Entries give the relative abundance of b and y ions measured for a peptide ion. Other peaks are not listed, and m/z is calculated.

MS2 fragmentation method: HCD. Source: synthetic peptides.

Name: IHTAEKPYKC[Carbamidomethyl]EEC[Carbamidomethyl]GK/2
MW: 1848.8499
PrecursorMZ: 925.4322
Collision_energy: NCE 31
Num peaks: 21
204.13 7 y2
251.15 65 b2
352.20 26 b3
364.16 18 y3
423.24 9 b4
493.21 11 y4
552.28 22 b5
680.37 18 b6
782.28 10 y6
800.36 50 y13++
823.87 15 b13++
852.38 11 b14++
868.89 31 y14++
910.38 7 y7
1068.58 6 b9
1170.49 100 y9
1298.59 24 y10
1427.63 13 y11
1486.70 12 b12
1498.67 18 y12
1599.71 34 y13

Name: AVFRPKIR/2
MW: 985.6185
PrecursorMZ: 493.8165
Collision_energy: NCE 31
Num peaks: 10
171.11 19 b2
175.12 100 y1
288.20 5 y2
318.18 3 b3
335.23 2 y5++
408.76 8 y6++
474.28 22 b4
513.35 52 y4
699.43 15 b6
812.51 39 b7

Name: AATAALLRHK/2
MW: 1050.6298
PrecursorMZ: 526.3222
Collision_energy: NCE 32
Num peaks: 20
143.08 30 b2
147.11 33 y1
244.13 52 b3
284.17 19 y2
315.17 26 b4
369.24 13 y6++
386.20 25 b5
404.76 31 y7++
440.27 26 y3
453.27 10 b9++
455.29 100 y8++
490.80 40 y9++
499.29 12 b6
553.36 58 y4
666.44 69 y5
737.48 96 y6
768.47 24 b8
808.52 50 y7
905.53 18 b9
909.56 31 y8

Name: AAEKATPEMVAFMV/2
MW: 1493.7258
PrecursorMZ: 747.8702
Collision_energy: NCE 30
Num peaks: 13
118.09 6 y1
249.13 61 y2
399.70 7 b8++
465.22 61 b9++
514.76 100 b10++
550.28 47 b11++
572.30 28 b6
623.81 8 b12++
798.40 33 b8
929.44 90 b9
1028.51 23 b10
1099.55 66 b11
1246.61 24 b12

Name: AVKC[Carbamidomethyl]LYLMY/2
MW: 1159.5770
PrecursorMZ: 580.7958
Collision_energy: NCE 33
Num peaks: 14
171.11 7 b2
182.08 100 y1
299.21 3 b3
313.12 70 y2
368.20 4 b6++
426.21 2 y3
459.24 11 b4
490.26 1 b8++
572.32 26 b5
589.27 2 y4
735.39 47 b6
848.47 49 b7
979.51 10 b8
990.48 13 y7